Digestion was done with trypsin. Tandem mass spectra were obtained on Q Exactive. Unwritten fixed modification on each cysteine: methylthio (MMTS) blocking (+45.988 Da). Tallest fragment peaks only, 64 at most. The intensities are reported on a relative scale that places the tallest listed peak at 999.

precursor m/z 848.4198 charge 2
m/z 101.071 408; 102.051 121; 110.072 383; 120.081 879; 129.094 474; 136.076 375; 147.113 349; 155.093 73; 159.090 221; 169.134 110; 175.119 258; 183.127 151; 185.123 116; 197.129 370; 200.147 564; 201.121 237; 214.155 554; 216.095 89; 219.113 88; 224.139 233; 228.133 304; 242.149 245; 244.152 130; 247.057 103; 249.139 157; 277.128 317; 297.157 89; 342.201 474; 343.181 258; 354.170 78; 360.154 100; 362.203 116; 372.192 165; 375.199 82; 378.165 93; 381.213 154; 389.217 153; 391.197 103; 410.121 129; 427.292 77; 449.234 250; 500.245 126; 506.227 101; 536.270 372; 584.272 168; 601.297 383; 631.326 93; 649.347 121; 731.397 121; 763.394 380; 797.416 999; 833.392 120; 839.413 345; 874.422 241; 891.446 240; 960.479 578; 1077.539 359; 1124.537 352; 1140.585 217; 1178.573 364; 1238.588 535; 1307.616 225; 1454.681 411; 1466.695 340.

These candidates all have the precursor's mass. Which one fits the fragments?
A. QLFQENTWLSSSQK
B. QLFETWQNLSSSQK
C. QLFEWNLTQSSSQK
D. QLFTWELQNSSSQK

B, sequence QLFETWQNLSSSQK.

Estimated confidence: very high
Peaks accounted for: 147.113 is y1; 362.203 is y3; 449.234 is y4; 536.270 is y5; 649.347 is y6; 763.394 is y7; 891.446 is y8; 1077.539 is y9; 1178.573 is y10; 1307.616 is y11; 1454.681 is y12; 242.149 is b2; 389.217 is b3; 874.422 is y8-NH3; 224.139 is b2-H2O; 372.192 is b3-NH3; 500.245 is b4-H2O; 601.297 is b5-H2O; 101.071 is a1; 214.155 is a2; 839.413 is precursor-H2O²⁺; 201.121 is internal-LS; 216.095 is internal-SQ; 228.133 is internal-NL; 360.154 is internal-FET-H2O; 378.165 is internal-FET; 120.081 is immonium F; 159.090 is immonium W